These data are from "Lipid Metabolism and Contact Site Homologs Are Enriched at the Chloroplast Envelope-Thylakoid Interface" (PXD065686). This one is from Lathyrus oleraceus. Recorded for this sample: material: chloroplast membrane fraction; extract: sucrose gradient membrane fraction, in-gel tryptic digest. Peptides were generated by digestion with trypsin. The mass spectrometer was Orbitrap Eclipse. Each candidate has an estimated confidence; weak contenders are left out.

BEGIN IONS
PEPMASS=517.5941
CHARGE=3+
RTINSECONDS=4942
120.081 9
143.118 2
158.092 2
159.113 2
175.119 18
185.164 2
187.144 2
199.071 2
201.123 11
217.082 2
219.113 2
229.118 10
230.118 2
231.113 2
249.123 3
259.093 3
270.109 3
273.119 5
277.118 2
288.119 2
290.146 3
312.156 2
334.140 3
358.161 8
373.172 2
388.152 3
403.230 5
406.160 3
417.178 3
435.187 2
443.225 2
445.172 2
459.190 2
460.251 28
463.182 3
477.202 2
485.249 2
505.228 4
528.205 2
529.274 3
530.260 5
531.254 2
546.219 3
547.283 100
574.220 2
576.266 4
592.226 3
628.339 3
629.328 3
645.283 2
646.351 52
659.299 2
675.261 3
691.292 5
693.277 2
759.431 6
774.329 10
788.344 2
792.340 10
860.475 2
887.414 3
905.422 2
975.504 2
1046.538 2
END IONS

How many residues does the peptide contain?
It has 14 residues.

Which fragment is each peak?
y1 (175.12) | y2 (290.15) | y3 (403.23) | y4 (460.25) | y5 (547.28) | y6 (646.35) | y7 (759.43) | y8 (860.48) | y9 (975.50) | y10 (1046.54) | b2 (229.12) | b3 (358.16) | b4 (505.23) | b5 (576.27) | b6 (691.29) | b7 (792.34) | b8 (905.42) | y1-NH3 (158.09) | y2-NH3 (273.12) | y4-NH3 (443.23) | y5-H2O (529.27) | y5-NH3 (530.26) | y6-H2O (628.34) | y6-NH3 (629.33) | b7-H2O (774.33) | b8-H2O (887.41) | a2 (201.12) | internal-DT-H2O (199.07) | internal-DT (217.08) | internal-FA (219.11) | internal-EF-CO (249.12) | internal-EE (259.09) | internal-ADT-H2O (270.11) | internal-EF (277.12) | internal-ADT (288.12) | internal-FAD (334.14) | internal-SGLD (373.17) | internal-EEF-H2O (388.15) | internal-EEF (406.16) | internal-FADT (435.19) | internal-EFAD (463.18) | Imm-F (120.08)

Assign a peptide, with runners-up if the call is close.
VEEFADTLVSGLDR [confident]

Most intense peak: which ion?
Identity of m/z 547.283: y5 - the last 5 residues (SGLDR), charge 1+.

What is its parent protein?
PsbP domain-containing protein 3 (KIW84_050260, A0A9D4WJ57, Pisum sativum), residues 147 to 160.

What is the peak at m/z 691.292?
mz=691.292; ion=b6; description=the first 6 residues (VEEFAD), charge 1+